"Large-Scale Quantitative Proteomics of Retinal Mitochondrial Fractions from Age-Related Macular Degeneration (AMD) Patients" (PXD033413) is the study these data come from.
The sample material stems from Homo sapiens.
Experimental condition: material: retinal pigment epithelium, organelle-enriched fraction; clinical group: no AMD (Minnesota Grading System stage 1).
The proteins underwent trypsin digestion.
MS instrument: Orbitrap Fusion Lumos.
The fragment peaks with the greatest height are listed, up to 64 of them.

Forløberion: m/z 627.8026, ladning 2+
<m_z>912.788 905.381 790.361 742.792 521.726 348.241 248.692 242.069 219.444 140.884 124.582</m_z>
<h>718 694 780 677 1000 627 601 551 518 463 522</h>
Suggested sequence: VLHDAQQQC(+57.02)R
ID confidence: 0.90
Modified residues: carbamidomethylation on C9 | Formula: C50H83N19O17S | Mass error: -2.3 ppm | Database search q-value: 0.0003 | Source protein: 2-hydroxyacyl-CoA lyase 2 (ILVBL, A1L0T0) | Residues: 600-609 | Protein's organism: Homo sapiens | Measured neutral mass: 1253.591 Da
Explained peaks: y(8)^2 (521.73); y(6) (790.36); y(7) (905.38)